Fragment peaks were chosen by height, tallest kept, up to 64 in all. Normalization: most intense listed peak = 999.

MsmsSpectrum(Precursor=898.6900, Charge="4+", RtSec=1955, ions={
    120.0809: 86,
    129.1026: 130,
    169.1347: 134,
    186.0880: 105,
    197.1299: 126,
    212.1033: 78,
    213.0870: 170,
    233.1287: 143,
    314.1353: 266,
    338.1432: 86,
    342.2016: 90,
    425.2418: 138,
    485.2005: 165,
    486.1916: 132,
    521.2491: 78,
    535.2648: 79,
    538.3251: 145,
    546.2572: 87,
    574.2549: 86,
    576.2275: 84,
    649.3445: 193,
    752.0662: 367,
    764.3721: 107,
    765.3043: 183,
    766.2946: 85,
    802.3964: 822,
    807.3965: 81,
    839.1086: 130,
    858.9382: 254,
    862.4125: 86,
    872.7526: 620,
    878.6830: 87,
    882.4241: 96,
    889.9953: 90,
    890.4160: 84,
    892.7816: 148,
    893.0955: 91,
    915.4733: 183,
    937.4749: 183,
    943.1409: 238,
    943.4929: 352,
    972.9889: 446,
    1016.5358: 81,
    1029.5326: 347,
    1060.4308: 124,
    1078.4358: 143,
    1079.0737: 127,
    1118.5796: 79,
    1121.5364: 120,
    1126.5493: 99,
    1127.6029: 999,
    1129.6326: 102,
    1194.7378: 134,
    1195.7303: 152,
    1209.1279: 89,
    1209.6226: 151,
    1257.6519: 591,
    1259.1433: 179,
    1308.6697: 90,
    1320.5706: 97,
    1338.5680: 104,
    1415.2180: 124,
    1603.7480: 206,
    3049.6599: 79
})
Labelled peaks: 120.0809 = imm. F; 169.1347 = int. PV-28; 186.0880 = b(2); 197.1299 = int. PV; 213.0870 = int. DP; 314.1353 = int. PDT; 342.2016 = int. IDI; 425.2418 = int. PVID; 485.2005 = b(5)-18; 486.1916 = b(5)-17; 521.2491 = y(5); 535.2648 = y(14)(3+); 538.3251 = int. PVIDI; 574.2549 = int. PDTPY; 649.3445 = y(6); 752.0662 = y(20)(3+); 764.3721 = y(7); 765.3043 = b(7); 802.3964 = y(14)(2+); 858.9382 = y(15)(2+); 915.4733 = y(16)(2+); 943.1409 = y(25)(3+); 972.9889 = y(17)(2+); 1029.5326 = y(18)(2+); 1060.4308 = b(10)-18; 1078.4358 = b(10); 1079.0737 = y(19)(2+); 1118.5796 = y(20)-18(2+); 1121.5364 = y(10); 1127.6029 = y(20)(2+); 1209.1279 = y(21)(2+); 1209.6226 = y(21)(2+) isotope; 1257.6519 = y(22)(2+); 1338.5680 = b(12); 1603.7480 = y(14)
Assignment: ANSTEFDPDTPYPVIDILPEQKDIEDKGGTMR
How sure: good, 90%
Monoisotopic mass: 3590.7087 Da
Share of listed intensity explained: 66%
Neutral mass: 3590.731 Da
Stretches of unproven order: A1-N2, S3-D7, P8-T10, P19-K22, D23-E25, G28-R32

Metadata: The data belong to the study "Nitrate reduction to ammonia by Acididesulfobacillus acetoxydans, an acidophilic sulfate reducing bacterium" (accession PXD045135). The sample under study is from Acididesulfobacillus acetoxydans. Experimental condition: strain: DSM 29876; material: cells; medium: anoxic basal medium with glycerol and yeast extract; time: mid-exponential phase; treatment: nitrate as electron acceptor (20 mM nitrate). Peptides were produced with trypsin as the protease. Run on Orbitrap Exploris 480, fragmented with HCD.